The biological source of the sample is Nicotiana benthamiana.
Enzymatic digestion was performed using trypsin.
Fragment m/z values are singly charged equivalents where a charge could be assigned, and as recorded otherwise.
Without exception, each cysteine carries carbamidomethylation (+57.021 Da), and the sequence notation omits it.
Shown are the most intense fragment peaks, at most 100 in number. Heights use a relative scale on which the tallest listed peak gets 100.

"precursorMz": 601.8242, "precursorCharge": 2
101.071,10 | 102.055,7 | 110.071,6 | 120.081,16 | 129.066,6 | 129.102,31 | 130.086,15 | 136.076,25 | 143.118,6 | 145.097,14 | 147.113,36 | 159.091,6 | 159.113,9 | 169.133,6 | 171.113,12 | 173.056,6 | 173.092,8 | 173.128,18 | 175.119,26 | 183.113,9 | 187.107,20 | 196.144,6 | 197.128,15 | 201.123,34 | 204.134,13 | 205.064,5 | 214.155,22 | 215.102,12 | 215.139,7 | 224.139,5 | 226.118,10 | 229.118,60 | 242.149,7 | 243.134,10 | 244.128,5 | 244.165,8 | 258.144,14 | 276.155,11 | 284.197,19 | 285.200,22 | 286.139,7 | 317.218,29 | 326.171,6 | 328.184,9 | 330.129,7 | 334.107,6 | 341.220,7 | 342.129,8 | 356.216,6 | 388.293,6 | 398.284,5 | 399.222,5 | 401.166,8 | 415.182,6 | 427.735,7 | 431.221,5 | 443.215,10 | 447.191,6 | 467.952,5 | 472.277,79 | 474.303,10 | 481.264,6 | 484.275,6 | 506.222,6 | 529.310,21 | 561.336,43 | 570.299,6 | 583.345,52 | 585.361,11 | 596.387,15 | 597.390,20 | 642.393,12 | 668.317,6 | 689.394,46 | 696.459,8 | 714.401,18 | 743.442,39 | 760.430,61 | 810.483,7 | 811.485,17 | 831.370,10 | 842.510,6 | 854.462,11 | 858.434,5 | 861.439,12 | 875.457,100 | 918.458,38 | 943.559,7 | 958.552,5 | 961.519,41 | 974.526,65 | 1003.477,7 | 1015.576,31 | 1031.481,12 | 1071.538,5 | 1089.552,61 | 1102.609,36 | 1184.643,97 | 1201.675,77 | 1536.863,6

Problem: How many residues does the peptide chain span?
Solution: Residues: 11.

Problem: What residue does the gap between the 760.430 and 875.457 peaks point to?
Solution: A gap of 115.027 fits aspartate (D), residue mass 115.027.

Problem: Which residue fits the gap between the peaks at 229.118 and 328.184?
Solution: The difference is 99.066, which corresponds to valine (V), residue mass 99.068.

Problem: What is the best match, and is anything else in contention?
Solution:
* IDVDAQSSLVR [0.99]

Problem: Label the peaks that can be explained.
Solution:
| m/z | ion |
|---|---|
| 101.071 | immonium Q |
| 175.119 | y1 |
| 201.123 | a2 |
| 229.118 | b2 |
| 286.139 | internal-VDA |
| 328.184 | b3 |
| 330.129 | internal-DVD |
| 401.166 | internal-DVDA |
| 443.215 | b4 |
| 474.303 | y4 |
| 561.336 | y5 |
| 689.394 | y6 |
| 760.430 | y7 |
| 858.434 | y8-NH3 |
| 875.457 | y8 |
| 974.526 | y9 |
| 1071.538 | y10-H2O |
| 1089.552 | y10 |

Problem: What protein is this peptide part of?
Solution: Uncharacterized protein LOC104232287 isoform X1 (LOC104232287, A0A1U7X266, Nicotiana sylvestris), residues 249 to 259 (other genes whose proteins hold it: 2).

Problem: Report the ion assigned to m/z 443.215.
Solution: The peak at m/z 443.215 comes from b4, that is, the first 4 residues (IDVD), charge 1+.

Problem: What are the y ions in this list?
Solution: y1, y4, y5, y6, y7, y8, y9 and y10.

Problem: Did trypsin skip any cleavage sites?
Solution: Count: 0.